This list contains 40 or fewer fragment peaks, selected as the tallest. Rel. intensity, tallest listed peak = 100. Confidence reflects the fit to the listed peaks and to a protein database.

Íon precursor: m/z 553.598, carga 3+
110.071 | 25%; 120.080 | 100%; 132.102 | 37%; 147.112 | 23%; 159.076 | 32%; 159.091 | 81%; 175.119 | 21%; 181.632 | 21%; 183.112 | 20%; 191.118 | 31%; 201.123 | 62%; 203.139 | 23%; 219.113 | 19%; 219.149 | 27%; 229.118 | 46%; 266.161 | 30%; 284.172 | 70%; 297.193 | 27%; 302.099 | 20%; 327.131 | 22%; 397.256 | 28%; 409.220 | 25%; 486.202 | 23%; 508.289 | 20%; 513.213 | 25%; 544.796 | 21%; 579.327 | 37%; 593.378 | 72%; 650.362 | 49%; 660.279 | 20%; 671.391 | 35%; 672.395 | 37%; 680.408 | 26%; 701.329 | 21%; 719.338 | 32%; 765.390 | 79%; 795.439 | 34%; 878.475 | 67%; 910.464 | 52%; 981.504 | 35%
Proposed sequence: QDTWFADDSPVIHK (confident)
Modifications: none
Share of listed intensity explained: 50%
Bonds covered: 8 of 13
Measured neutral mass: 1657.772 Da
Order not fixed by the main ion series: Q1-F5, P10-V11
Fragment matches:
110.071 → H immonium
120.080 → F immonium
147.112 → y1
159.091 → W immonium
191.118 → FA-CO internal
219.113 → FA internal
266.161 → y2-H2O
284.172 → y2
297.193 → y5 2+
302.099 → ADD internal
327.131 → b3-H2O
397.256 → y3
513.213 → b4-H2O
593.378 → y5
660.279 → b5-H2O
680.408 → y6
795.439 → y7
910.464 → y8
981.504 → y9
Likely also present: EVLDAAVFSR/2 at m/z 553.79, with y1 175.119, b2 229.118, y3 409.220, y4 508.289, y5 579.327, y6 650.362, y7 765.390, y8 878.475

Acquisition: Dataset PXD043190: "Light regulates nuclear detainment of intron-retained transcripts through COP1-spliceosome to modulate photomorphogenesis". Species sampled: Arabidopsis thaliana. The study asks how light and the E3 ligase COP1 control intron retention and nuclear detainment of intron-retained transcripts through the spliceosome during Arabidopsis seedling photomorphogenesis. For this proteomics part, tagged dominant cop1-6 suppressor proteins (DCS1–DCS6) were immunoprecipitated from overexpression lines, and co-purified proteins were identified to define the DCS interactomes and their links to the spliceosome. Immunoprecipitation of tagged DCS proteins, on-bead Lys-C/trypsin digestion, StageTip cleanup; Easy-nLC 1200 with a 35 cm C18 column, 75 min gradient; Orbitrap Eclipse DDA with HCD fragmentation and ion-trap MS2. Recorded for this sample: genotype: DCS3 overexpression (HA tag); treatment: immunoprecipitation bait DCS3 (HA tag). enzyme=trypsin. MS2 fragmentation method: HCD.